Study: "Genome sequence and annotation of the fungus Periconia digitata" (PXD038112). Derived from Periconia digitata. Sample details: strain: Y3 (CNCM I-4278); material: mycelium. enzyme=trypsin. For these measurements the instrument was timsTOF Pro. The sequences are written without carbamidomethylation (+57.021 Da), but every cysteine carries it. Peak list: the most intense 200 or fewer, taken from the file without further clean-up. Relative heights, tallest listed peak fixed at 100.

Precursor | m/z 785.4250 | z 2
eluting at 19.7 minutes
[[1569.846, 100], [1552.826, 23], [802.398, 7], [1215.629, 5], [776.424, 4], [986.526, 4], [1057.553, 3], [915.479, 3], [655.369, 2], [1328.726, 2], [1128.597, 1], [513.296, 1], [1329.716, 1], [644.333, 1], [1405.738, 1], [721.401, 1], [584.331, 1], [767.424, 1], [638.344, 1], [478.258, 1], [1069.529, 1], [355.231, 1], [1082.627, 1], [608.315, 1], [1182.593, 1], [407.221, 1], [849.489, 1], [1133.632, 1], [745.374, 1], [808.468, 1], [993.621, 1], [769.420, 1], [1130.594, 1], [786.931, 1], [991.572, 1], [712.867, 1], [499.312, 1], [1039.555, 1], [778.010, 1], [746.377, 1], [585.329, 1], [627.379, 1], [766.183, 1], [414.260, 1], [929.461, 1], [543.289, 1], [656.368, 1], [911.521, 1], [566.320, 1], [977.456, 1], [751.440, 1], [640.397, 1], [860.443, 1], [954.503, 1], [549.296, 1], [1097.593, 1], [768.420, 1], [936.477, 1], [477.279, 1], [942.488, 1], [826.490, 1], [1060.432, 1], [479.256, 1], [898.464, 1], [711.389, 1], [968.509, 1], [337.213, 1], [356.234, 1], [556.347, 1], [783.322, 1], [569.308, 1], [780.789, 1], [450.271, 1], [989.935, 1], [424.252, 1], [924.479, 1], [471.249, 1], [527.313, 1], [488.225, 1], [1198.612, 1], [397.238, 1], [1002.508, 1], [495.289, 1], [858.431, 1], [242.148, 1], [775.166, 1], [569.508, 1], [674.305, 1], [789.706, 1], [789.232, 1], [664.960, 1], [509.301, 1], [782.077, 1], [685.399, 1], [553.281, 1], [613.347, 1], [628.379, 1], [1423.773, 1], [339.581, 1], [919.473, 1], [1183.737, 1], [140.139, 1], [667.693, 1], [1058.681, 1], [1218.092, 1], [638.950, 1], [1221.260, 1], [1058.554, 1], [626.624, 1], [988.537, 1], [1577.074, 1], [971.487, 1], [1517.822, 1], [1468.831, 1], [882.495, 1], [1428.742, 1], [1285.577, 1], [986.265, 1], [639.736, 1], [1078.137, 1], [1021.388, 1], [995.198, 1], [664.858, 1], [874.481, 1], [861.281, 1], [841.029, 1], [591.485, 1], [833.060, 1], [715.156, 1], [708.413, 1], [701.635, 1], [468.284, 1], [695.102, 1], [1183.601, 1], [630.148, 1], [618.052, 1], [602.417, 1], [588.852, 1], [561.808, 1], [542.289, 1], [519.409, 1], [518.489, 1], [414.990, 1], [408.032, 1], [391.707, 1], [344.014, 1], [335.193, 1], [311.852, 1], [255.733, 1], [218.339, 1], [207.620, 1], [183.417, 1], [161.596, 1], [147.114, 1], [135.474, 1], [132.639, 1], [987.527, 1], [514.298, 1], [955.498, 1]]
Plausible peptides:
* QLISAAAIGTRPEDK, almost certain, 99%
Molecular formula: C67H116N20O23
Calculated monoisotopic mass: 1568.8522 Da
Matched intensity: 77%
Bond coverage: 12 of 14
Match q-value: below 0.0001
From protein: Inosine-5'-monophosphate dehydrogenase (PDIGIT_LOCUS7921, A0A9W4XVQ2)
Taxon: Periconia digitata
Neutral mass: 1568.835 Da
Peak labels:
- 147.114: y1
- 242.148: b2
- 355.231: b3
- 356.234: b3 isotope
- 424.252: b4-H2O
- 488.225: y4
- 495.289: b5-H2O
- 513.296: b5
- 514.298: b5 isotope
- 566.320: b6-H2O
- 584.331: b6
- 585.329: b6 isotope
- 608.315: y12++
- 627.379: a7
- 628.379: a7 isotope
- 638.344: b7-NH3
- 644.333: y5
- 655.369: b7
- 656.368: b7 isotope
- 664.858: y13++
- 721.401: y14++
- 745.374: y6
- 746.377: y6 isotope
- 751.440: b8-NH3
- 776.424: precursor-H2O++
- 802.398: y7
- 808.468: b9-NH3
- 898.464: y8-NH3
- 915.479: y8
- 968.509: y9-H2O
- 986.526: y9
- 987.527: y9 isotope
- 1039.555: y10-H2O
- 1057.553: y10
- 1058.554: y10 isotope
- 1082.627: b11
- 1128.597: y11
- 1198.612: y12-NH3
- 1215.629: y12
- 1328.726: y13
- 1405.738: b14-H2O
- 1423.773: b14
- 1569.846: precursor